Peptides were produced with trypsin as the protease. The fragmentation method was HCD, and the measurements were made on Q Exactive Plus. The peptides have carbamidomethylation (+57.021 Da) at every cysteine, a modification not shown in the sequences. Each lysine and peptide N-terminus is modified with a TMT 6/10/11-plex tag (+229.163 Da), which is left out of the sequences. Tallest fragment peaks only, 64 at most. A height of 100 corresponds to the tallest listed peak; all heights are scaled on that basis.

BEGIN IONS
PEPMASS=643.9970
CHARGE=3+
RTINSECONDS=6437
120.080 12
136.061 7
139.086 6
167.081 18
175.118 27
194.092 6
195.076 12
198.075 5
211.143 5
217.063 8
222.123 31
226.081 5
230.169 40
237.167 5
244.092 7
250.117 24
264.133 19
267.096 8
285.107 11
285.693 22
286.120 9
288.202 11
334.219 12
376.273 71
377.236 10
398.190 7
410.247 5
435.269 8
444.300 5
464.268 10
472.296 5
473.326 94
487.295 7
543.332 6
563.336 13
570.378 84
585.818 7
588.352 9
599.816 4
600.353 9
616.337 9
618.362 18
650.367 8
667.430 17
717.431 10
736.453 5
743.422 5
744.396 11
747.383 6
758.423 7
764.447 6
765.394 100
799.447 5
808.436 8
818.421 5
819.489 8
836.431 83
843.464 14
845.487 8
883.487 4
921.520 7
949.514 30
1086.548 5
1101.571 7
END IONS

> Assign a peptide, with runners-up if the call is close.
FSVSDALM(ox)S(ph)PPPK (prob. 99%)

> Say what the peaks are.
mz,ion
376.273,y_1
473.326,y_2
237.167,y_2²⁺
570.378,y_3
285.693,y_3²⁺
667.430,y_4
334.219,y_4²⁺
377.236,b_1
464.268,b_2
563.336,b_3
650.367,b_4
765.394,b_5
836.431,b_6
949.514,b_7
736.453,y_5-H3PO4
883.487,y_6-H3PO4
747.383,b_5-H2O
818.421,b_6-H2O
808.436,a_6
921.520,a_7
120.080,imm F
230.169,whole tag

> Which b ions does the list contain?
b1, b2, b3, b4, b5, b6 and b7.